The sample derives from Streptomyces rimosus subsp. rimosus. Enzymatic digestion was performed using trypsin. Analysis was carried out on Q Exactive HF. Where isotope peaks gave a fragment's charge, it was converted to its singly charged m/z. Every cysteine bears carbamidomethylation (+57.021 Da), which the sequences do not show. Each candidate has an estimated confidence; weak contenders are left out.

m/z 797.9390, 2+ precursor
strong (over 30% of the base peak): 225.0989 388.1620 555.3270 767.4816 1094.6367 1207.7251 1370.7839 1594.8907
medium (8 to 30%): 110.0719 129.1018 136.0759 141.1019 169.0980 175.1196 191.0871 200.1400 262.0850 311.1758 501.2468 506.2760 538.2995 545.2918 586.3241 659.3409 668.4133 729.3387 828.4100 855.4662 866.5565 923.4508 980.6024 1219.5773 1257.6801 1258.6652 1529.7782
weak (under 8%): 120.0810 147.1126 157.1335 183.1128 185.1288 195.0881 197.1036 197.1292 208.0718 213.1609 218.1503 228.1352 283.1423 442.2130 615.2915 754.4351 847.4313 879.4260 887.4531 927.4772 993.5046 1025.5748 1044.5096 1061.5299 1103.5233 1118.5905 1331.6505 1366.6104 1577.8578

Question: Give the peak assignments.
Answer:
- 175.1196: y1
- 555.3270: y5
- 668.4133: y6
- 767.4816: y7
- 866.5565: y8
- 980.6024: y9
- 1094.6367: y10
- 1207.7251: y11
- 1370.7839: y12
- 754.4351: y13++
- 225.0989: b2
- 388.1620: b3
- 501.2468: b4
- 615.2915: b5
- 729.3387: b6
- 828.4100: b7
- 927.4772: b8
- 538.2995: y5-NH3
- 197.1036: a2
- 200.1400: internal LN-CO
- 213.1609: internal VL
- 228.1352: internal LN
- 110.0719: imm. H
- 136.0759: imm. Y

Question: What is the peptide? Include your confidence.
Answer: {"SHYLNNVVLPPSVR": "high, 99%"}

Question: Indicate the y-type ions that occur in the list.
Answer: y1, y5, y6, y7, y8, y9, y10, y11, y12 and y13.

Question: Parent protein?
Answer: CDP-glycerol:poly(Glycerophosphate) glycerophosphotransferase (tagF1, A0ABY3Z5T2), residues 819 to 832.